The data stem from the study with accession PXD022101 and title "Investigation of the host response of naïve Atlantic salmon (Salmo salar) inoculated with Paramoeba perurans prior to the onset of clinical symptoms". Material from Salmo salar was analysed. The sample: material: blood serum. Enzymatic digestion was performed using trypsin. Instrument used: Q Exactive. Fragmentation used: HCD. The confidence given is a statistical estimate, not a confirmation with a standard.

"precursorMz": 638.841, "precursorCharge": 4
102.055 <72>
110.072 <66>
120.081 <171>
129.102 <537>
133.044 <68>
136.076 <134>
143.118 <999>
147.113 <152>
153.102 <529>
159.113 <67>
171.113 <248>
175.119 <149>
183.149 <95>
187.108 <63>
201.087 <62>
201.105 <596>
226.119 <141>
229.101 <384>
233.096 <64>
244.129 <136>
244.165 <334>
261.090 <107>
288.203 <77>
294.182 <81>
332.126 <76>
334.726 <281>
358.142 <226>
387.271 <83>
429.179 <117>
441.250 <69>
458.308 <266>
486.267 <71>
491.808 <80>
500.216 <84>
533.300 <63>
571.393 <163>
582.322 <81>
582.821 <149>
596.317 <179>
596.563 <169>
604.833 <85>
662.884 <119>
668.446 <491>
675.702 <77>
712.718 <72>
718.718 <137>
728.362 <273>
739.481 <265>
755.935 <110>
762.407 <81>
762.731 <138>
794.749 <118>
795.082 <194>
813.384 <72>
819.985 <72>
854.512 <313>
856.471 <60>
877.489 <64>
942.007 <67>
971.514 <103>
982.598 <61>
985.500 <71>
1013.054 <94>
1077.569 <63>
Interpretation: GLPMEAAEDKSVVQDKDAPLAVLR, 99%
Chemical formula: C110H186N30O37S | Calculated mass: 2551.3316 Da | Share of listed intensity explained: 74% | Backbone bonds with an ion: 19 of 23 | Observed mass: 2551.335 Da
Fragment annotation:
y1: 175.119
y2: 288.203
y3: 387.271
y4: 458.308
y5: 571.393
y6: 668.446
y6++: 334.726
y7: 739.481
y8: 854.512
y9: 982.598
y9++: 491.808
y12++: 662.884
y14++: 755.935
y15++: 819.985
y16++: 877.489
y17++: 942.007
y19++: 1013.054
y19+++: 675.702
y20++: 1077.569
y20+++: 718.718
y21+++: 762.407
y22+++: 794.749
y22++++: 596.317
b2: 171.113
b14++: 728.362
y11-NH3++: 604.833
b2-H2O: 153.102
a2: 143.118
internal-SV-CO: 159.113
internal-SV: 187.108
internal-EA: 201.087
internal-PM-CO: 201.105
internal-PM: 229.101
internal-ME-CO: 233.096
internal-DK: 244.129
internal-ME: 261.090
internal-MEA: 332.126
internal-PME: 358.142
internal-PMEA: 429.179
internal-PMEAA: 500.216
immonium E: 102.055
y22++++ 13C: 596.563
y22+++ 13C: 795.082